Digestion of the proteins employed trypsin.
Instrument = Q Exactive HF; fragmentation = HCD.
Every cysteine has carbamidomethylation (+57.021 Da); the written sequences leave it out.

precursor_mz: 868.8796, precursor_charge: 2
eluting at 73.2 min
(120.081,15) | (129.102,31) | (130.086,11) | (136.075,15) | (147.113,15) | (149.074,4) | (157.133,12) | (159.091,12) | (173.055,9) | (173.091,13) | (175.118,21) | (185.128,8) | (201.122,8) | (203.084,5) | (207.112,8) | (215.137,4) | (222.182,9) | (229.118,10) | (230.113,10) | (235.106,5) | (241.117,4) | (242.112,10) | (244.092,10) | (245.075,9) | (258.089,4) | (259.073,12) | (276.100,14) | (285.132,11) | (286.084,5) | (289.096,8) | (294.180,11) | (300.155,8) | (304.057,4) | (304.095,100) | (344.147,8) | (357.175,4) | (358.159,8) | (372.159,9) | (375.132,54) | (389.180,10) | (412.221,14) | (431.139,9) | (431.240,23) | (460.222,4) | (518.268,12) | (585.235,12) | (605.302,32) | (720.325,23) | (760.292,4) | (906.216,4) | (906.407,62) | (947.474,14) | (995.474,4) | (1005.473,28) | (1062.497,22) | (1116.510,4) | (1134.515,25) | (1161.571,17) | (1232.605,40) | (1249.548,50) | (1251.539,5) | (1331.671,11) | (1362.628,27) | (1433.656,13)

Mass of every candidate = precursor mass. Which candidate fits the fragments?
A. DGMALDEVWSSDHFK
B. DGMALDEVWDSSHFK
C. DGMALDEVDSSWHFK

DGMALDEVWDSSHFK (B). In terms of matched b and y ions, the counts are 13 for A, 15 for B and 12 for C.

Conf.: secure
Assigned peaks: 147.113 [y1], 294.180 [y2], 431.240 [y3], 518.268 [y4], 605.302 [y5], 720.325 [y6], 906.407 [y7], 1005.473 [y8], 1134.515 [y9], 1249.548 [y10], 1362.628 [y11], 1433.656 [y12], 173.055 [b2], 304.095 [b3], 375.132 [b4], 129.102 [y1-H2O], 130.086 [y1-NH3], 1116.510 [y9-H2O], 286.084 [b3-H2O], 585.235 [b6-H2O], 276.100 [a3], 157.133 [int(AL-CO)], 185.128 [int(AL)], 201.122 [int(LD-CO)], 203.084 [int(MA)], 229.118 [int(LD)], 245.075 [int(DE)], 285.132 [int(HF)], 300.155 [int(ALD)], 344.147 [int(DEV)], 358.159 [int(LDE)], 120.081 [imm F], 159.091 [imm W]
Further peaks fit a co-eluting peptide: TASFVAVDTELSGLGDR (2+), giving 173.091 [b2], 175.118 [y1], 947.474 [y9], 1062.497 [y10], 1161.571 [y11], 1232.605 [y12], 1331.671 [y13]